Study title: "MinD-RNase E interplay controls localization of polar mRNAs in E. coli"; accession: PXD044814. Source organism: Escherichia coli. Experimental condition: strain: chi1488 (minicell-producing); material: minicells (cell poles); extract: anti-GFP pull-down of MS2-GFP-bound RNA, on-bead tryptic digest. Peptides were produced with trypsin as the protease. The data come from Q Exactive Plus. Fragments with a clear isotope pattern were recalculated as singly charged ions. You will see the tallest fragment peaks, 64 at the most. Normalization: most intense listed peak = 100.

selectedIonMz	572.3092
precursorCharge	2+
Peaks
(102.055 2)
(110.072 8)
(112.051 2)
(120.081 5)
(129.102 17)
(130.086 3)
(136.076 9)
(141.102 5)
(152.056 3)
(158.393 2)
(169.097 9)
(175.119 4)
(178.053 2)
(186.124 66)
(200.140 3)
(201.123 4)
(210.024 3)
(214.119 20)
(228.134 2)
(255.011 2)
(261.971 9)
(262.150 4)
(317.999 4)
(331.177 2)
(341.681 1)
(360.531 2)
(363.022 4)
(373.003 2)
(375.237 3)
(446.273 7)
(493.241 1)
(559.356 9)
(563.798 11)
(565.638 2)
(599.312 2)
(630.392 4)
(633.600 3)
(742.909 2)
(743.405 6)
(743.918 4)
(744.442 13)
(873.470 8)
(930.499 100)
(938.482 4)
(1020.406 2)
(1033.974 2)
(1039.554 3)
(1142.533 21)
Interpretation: NVGENALAISR
Assignment confidence: firm, 99%
Molecular formula: C47H82N16O17; Calculated monoisotopic mass: 1142.6044 Da; Mass error: -0.5 ppm; Explained intensity: 63%; Bonds covered: 9 of 10; Source protein: Bifunctional protein GlmU (glmU, P0ACC8); Organism: Escherichia coli; Stretches of unproven order: N1-V2
Annotated peaks: 175.119 y(1), 262.150 y(2), 375.237 y(3), 446.273 y(4), 559.356 y(5), 630.392 y(6), 744.442 y(7), 873.470 y(8), 930.499 y(9), 214.119 b(2), 186.124 a(2), 563.798 precursor-NH3^2, 201.123 internal IS, 102.055 immonium E